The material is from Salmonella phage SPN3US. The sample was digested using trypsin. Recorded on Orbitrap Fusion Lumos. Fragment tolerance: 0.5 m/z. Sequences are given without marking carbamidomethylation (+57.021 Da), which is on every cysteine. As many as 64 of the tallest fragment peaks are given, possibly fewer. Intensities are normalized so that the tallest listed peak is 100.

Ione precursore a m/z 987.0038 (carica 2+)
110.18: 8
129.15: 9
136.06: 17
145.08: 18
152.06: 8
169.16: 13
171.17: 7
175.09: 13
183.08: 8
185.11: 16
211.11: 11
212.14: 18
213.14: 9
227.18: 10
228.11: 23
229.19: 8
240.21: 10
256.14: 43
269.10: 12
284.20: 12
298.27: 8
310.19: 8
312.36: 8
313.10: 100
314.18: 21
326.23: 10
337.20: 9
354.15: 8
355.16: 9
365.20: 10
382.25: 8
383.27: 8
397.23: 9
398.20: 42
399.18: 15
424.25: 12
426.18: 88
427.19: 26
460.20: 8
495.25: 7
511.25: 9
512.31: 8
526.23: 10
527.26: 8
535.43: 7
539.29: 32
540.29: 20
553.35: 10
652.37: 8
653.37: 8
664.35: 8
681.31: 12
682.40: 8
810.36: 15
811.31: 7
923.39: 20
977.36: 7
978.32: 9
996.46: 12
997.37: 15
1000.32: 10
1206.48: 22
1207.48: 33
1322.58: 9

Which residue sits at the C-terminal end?
Lysine [K].

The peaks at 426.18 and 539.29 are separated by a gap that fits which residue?
The distance between the peaks is 113.11, which fits the residue mass of leucine or isoleucine (L/I), 113.08.

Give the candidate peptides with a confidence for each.
[+26.0157]-TQGLLLDPIWEQENYK [0.90]

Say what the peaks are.
y2 310.19 | y3 424.25 | y4 553.35 | y5 681.31 | y6 810.36 | y7 996.46 | y9 1206.48 | y15++ 923.39 | b2 256.14 | b3 313.10 | b4 426.18 | b5 539.29 | b6 652.37 | y1-H2O 129.15 | y5-NH3 664.35 | a2 228.11 | a4 398.20 | a5 511.25 | Imm-Y 136.06 | b4 isotope 427.19 | y6 isotope 811.31

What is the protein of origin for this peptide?
Putative major capsid protein (SPN3US_0075, G5DEG8), residues 448 to 463.

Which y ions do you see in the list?
y2, y3, y4, y5, y6, y7, y9 and y15.